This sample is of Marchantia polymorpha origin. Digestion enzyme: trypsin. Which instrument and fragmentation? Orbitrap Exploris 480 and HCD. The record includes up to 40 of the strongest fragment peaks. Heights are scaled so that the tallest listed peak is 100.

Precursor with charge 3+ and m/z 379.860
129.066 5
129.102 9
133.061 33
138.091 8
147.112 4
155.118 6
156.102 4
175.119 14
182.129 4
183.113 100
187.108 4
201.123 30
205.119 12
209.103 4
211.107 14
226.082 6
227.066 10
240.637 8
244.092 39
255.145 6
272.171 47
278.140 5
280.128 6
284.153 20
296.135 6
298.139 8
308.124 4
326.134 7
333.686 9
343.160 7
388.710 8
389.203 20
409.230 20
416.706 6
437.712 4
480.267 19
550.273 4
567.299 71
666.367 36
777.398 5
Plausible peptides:
- EVDQVSAHPR | almost certain
Modifications: none | Monoisotopic mass: 1136.5574 Da | Explained intensity: 65% | Bonds covered: 6 of 9 | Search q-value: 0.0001 | Observed mass: 1136.558 Da | Order not shown by the fragments: E1-Q4
Peaks accounted for: 567.299 = y5; 272.171 = y2; 244.092 = int DQ; 666.367 = y6; 201.123 = a2; 389.203 = y7-NH3++; 284.153 = y5++; 409.230 = y3; 480.267 = y4; 175.119 = y1; 211.107 = b2-H2O; 205.119 = y3++; 333.686 = y6++; 388.710 = y7-H2O++; 240.637 = y4++; 326.134 = b3-H2O; 343.160 = int VDQ; 296.135 = int SAH; 255.145 = y2-NH3; 777.398 = y7-NH3; 209.103 = int AH; 187.108 = int VS; 550.273 = y5-NH3